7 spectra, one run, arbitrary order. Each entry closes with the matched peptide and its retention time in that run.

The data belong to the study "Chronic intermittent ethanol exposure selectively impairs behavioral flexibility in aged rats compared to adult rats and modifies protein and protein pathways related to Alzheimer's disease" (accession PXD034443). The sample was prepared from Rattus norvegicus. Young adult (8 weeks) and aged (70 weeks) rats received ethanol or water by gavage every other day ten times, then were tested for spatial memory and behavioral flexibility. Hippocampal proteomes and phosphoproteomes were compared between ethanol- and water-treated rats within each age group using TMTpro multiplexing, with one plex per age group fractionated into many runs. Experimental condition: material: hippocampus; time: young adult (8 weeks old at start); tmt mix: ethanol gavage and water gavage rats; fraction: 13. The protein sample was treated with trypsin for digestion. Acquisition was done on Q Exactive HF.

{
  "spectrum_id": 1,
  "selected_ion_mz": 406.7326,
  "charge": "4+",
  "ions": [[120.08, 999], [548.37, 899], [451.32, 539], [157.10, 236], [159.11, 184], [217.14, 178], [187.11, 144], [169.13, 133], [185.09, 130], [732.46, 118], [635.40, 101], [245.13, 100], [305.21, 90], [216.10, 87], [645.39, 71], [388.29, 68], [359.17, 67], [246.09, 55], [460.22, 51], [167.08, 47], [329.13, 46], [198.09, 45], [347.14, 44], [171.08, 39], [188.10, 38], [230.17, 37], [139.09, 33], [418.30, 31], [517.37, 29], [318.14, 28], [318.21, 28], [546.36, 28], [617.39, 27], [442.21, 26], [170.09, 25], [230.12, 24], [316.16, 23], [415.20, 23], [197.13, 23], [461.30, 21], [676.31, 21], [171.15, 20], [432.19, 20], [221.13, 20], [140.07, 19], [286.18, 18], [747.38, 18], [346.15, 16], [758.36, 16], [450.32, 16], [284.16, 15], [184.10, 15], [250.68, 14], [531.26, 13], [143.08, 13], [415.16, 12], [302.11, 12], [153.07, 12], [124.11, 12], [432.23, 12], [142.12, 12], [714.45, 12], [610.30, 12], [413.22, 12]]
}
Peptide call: IMNTFSVVPSPK[TMTpro]
Probability correct: 99%
Explained peaks:
F immonium 120.08
PS-CO internal 157.10
SV-CO internal 159.11
PS-H2O internal 167.08
VP-CO internal 169.13
PS internal 185.09
SV internal 187.11
NT-CO internal 188.10
VP internal 197.13
NT-H2O internal 198.09
NT internal 216.10
a2 217.14
b2 245.13
MN internal 246.09
VPS internal 284.16
SVV internal 286.18
cleaved tag 305.21
y3 2+ 318.21
MNT-H2O internal 329.13
MNT internal 347.14
b3 359.17
a4 432.23
b4-H2O 442.21
y1 451.32
b4 460.22
y2 548.37
y3-H2O 617.39
y3 635.40
b6-H2O 676.31
y4-H2O 714.45
y4 732.46
Retention time: 68.5 min

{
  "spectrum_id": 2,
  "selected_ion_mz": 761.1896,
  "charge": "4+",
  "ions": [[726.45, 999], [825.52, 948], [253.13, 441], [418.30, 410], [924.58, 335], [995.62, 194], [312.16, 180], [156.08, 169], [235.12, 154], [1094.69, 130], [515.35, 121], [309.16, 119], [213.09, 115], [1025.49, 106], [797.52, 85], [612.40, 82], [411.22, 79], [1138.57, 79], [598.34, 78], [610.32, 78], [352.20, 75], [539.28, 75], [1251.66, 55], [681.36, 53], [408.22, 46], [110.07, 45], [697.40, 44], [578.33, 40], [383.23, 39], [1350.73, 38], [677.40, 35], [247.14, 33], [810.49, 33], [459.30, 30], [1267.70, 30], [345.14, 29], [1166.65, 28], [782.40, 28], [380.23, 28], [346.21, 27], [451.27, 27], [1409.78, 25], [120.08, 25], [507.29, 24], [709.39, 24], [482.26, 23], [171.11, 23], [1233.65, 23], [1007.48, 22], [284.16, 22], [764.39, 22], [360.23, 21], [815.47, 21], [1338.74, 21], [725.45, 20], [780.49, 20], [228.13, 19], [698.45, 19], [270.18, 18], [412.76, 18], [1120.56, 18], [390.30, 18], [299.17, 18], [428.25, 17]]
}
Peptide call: [TMTpro]-LPPNVVAVPDVVQAATGADILVFVVPH
Probability correct: 99%
Explained peaks:
H immonium 110.07
F immonium 120.08
y1 156.08
VA internal 171.11
PD internal 213.09
VQ internal 228.13
y2-H2O 235.12
VF internal 247.14
y2 253.13
VVA internal 270.18
VQA internal 299.17
PPN internal 309.16
VPD internal 312.16
TGAD internal 345.14
VFV internal 346.21
y3 352.20
LVF internal 360.23
a1 390.30
PPNV internal 408.22
VPDV internal 411.22
b1 418.30
y4 451.27
LVFV internal 459.30
PPNVV internal 507.29
b2 515.35
PDVVQ internal 539.28
PPNVVA internal 578.33
y5 598.34
PDVVQA internal 610.32
b3 612.40
y6 697.40
a4 698.45
b4 726.45
a5 797.52
y7 810.49
b5 825.52
b6 924.58
b7 995.62
b8 1094.69
y11 1166.65
y12 1267.70
y13 1338.74
y14 1409.78
Retention time: 107.1 min

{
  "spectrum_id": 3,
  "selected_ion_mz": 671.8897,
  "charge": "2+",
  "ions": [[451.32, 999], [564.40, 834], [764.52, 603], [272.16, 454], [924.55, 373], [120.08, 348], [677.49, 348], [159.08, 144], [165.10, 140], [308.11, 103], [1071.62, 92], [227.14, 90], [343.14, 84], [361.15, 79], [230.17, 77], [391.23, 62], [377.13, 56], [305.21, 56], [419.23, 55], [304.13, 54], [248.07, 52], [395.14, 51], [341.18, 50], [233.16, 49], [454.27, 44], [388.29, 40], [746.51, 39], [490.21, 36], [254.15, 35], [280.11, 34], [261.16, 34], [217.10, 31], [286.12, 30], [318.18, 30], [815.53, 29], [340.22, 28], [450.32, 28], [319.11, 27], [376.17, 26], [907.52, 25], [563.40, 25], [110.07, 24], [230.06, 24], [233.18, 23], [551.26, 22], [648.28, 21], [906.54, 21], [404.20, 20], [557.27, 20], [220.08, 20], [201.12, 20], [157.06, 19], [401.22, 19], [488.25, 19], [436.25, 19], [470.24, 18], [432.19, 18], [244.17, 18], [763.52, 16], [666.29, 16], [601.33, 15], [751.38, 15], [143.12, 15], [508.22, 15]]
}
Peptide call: TGLFC[Carbamidomethyl]SLIK[TMTpro]
Probability correct: 99%
Explained peaks:
F immonium 120.08
b2 159.08
SL internal 201.12
C[Carbamidomethyl]S-CO internal 220.08
C[Carbamidomethyl]S-H2O internal 230.06
LF-CO internal 233.16
a3 244.17
C[Carbamidomethyl]S internal 248.07
b3-H2O 254.15
LF internal 261.16
b3 272.16
FC[Carbamidomethyl]-CO internal 280.11
cleaved tag 305.21
FC[Carbamidomethyl] internal 308.11
GLF internal 318.18
C[Carbamidomethyl]SL-H2O internal 343.14
C[Carbamidomethyl]SL internal 361.15
FC[Carbamidomethyl]S-H2O internal 377.13
a4 391.23
FC[Carbamidomethyl]S internal 395.14
b4-H2O 401.22
b4 419.23
y1 451.32
y5-NH3 2+ 454.27
LFC[Carbamidomethyl]S internal 508.22
y2 564.40
b6-H2O 648.28
b6 666.29
y3 677.49
y4-H2O 746.51
y4 764.52
y5-H2O 906.54
y5-NH3 907.52
y5 924.55
y6 1071.62
Retention time: 76.9 min

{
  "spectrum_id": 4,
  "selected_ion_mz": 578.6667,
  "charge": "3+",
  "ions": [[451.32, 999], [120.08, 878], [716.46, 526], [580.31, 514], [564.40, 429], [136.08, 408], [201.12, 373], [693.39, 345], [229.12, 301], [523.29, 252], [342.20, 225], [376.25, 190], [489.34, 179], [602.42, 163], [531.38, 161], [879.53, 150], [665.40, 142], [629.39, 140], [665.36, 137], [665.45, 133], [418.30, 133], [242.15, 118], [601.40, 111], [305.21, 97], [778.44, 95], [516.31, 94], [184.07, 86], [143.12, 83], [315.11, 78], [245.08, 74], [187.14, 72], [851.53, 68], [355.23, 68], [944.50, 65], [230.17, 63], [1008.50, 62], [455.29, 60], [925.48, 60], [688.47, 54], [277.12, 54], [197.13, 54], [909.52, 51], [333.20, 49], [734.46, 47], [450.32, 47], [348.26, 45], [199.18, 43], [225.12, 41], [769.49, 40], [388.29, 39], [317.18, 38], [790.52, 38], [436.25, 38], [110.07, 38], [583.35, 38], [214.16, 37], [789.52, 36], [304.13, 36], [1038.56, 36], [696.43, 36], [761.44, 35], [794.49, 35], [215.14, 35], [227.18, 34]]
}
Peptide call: DLLLQLEDETLK[TMTpro]
Probability correct: 99%
Explained peaks:
a2 201.12
b2 229.12
cleaved tag 305.21
b3 342.20
LLQ internal 355.23
y1 451.32
b4 455.29
y2 564.40
b5 583.35
y3 665.45
b6 696.43
y4 794.49
y5 909.52
y6 1038.56
Retention time: 96.3 min

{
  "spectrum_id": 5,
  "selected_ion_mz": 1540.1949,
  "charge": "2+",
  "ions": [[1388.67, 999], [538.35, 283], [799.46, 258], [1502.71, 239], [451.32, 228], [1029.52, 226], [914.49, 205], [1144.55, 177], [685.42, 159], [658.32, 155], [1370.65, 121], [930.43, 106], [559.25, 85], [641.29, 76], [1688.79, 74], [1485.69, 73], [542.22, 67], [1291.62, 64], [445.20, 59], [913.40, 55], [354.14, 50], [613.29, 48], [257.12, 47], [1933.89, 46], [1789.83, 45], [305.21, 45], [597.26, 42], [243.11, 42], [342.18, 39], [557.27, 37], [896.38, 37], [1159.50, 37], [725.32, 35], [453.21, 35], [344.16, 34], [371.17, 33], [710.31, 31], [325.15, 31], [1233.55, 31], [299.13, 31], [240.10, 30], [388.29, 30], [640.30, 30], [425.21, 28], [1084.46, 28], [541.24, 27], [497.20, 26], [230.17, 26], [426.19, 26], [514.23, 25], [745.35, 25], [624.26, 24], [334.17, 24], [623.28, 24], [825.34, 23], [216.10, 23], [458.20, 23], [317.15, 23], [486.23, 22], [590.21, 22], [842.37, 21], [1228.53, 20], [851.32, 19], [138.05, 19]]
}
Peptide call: TSQQNVSNASEGSTWNPFDDDNFSK[TMTpro]
Probability correct: 99%
Explained peaks:
SQ internal 216.10
QN internal 243.11
QQ internal 257.12
b3-H2O 299.13
cleaved tag 305.21
b3 317.15
QNV internal 342.18
SQQ internal 344.16
QQN internal 371.17
b4 445.20
y1 451.32
SQQN internal 458.20
y2 538.35
b5-H2O 541.24
b5-NH3 542.22
b5 559.25
PFDDD internal 590.21
b6-H2O 640.30
b6-NH3 641.29
b6 658.32
y3 685.42
b7 745.35
y4 799.46
b8-NH3 842.37
b9-NH3 913.40
y5 914.49
b9 930.43
y6 1029.52
y7 1144.55
y18-NH3 2+ 1159.50
y8 1291.62
y9-H2O 1370.65
y9 1388.67
y10-NH3 1485.69
y10 1502.71
y11 1688.79
y12 1789.83
y14 1933.89
Retention time: 76.3 min

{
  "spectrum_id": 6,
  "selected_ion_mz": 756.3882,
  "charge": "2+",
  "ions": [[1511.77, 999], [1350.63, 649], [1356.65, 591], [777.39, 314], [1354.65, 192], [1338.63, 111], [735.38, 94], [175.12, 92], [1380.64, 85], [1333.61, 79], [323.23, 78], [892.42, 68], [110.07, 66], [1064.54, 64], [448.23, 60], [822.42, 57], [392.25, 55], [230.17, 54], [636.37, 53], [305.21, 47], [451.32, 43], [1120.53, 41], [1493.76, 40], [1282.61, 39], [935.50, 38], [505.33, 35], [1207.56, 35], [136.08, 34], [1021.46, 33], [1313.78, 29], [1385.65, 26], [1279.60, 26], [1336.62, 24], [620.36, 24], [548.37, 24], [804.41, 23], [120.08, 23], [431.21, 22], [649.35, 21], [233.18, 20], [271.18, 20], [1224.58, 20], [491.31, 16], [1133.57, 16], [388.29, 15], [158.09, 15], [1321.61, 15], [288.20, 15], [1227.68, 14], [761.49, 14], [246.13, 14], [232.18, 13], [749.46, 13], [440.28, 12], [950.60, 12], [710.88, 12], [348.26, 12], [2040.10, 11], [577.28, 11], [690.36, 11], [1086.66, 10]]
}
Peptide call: [TMTpro]-SVEDSLEC[Carbamidomethyl]LR
Probability correct: 99%
Explained peaks:
y1-NH3 158.09
y1 175.12
y2-NH3 271.18
y2 288.20
cleaved tag 305.21
b1 392.25
y3-NH3 431.21
y3 448.23
b2 491.31
y4 577.28
b3 620.36
y5 690.36
b4 735.38
y6 777.39
b5-H2O 804.41
b5 822.42
y7 892.42
b6 935.50
y8 1021.46
b7 1064.54
y9 1120.53
b8 1224.58
precursor 1511.77
Retention time: 59.5 min

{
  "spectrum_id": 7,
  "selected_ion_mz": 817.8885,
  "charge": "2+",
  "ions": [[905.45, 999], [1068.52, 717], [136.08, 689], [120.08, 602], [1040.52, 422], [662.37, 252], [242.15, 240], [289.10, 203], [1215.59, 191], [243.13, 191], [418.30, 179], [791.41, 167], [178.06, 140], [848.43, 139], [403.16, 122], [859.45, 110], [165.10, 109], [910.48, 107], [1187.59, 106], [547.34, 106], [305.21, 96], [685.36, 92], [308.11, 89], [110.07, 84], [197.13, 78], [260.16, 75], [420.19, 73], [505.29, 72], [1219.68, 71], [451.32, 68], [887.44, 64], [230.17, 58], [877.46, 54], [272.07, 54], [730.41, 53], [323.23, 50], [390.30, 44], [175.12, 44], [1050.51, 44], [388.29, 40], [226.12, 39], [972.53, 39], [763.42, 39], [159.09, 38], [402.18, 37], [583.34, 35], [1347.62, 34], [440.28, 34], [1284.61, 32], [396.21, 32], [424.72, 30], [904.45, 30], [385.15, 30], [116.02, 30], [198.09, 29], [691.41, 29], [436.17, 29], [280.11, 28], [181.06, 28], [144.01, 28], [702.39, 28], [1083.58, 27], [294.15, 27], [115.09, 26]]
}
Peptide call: [TMTpro]-LEDEGGYFC[Carbamidomethyl]QL
Probability correct: 99%
Explained peaks:
F immonium 120.08
Y immonium 136.08
y2-H2O 242.15
y2-NH3 243.13
y2 260.16
FC[Carbamidomethyl]-CO internal 280.11
C[Carbamidomethyl]Q internal 289.10
cleaved tag 305.21
FC[Carbamidomethyl] internal 308.11
a1 390.30
y3-H2O 402.18
y3-NH3 403.16
b1 418.30
y3 420.19
FC[Carbamidomethyl]Q internal 436.17
b2 547.34
b3 662.37
a4 763.42
b4 791.41
b5 848.43
a6 877.46
b6-H2O 887.44
b6 905.45
a7 1040.52
b7-H2O 1050.51
b7 1068.52
a8 1187.59
b8 1215.59
Retention time: 90.1 min